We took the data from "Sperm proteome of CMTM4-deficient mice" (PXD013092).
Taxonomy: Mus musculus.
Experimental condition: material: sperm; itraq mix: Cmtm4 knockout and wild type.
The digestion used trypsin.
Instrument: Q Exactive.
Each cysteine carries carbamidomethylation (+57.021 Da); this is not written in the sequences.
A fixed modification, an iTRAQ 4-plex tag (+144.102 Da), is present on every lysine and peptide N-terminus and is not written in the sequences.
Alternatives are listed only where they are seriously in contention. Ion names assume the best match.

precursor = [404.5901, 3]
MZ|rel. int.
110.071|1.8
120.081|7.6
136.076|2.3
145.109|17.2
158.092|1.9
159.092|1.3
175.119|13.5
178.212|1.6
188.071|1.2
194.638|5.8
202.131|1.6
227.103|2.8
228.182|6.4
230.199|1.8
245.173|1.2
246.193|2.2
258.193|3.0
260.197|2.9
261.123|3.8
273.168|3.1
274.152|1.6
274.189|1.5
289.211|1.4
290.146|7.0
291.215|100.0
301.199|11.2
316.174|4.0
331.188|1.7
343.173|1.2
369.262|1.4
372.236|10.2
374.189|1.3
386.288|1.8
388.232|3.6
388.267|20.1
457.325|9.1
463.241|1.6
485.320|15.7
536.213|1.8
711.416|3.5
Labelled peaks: y1 291.215 | y2 388.267 | y2^2 194.638 | b1 258.193 | b2 372.236 | b3 485.320 | b5 711.416 | y1-NH3 274.189 | a1 230.199 | a3 457.325 | PE internal 227.103 | whole tag 145.109
Candidate: LNLPEIPK, secure
Modifications: only the fixed ones
Chemical formula: C51[13C]6H98N12[15N]2O14
Calculated mass: 1210.7529 Da
Bond coverage: 6 of 7
Protein's organism: Mus musculus
Order taken from the database: P4-E5